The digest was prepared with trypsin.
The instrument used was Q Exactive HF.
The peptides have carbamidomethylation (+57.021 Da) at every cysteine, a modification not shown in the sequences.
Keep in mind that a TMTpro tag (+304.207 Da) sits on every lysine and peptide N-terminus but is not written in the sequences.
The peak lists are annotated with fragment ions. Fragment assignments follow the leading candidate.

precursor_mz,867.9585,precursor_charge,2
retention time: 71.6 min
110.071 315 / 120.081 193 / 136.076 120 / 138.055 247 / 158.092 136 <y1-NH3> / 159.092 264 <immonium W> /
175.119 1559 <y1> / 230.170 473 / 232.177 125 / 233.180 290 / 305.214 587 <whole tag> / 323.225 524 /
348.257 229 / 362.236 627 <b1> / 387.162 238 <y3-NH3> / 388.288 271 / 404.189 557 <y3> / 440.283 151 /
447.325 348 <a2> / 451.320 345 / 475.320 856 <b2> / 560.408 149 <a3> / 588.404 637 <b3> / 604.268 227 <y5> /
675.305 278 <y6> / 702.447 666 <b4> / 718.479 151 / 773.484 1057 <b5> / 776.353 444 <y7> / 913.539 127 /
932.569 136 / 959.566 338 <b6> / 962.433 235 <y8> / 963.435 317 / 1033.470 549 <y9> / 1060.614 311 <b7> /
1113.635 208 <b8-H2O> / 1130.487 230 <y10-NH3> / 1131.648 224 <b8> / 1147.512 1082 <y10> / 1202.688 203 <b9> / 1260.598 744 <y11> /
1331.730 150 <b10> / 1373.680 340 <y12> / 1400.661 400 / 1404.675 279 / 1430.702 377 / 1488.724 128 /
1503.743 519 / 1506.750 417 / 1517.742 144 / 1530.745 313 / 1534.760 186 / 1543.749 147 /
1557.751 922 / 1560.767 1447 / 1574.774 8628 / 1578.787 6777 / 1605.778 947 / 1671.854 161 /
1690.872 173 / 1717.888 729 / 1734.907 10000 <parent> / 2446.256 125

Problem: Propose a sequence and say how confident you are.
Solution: GLINAWTAAENDR [very high, 99%]

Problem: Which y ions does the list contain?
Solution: y1, y3, y5, y6, y7, y8, y9, y10, y11 and y12.

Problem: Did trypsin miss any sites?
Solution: The peptide contains none.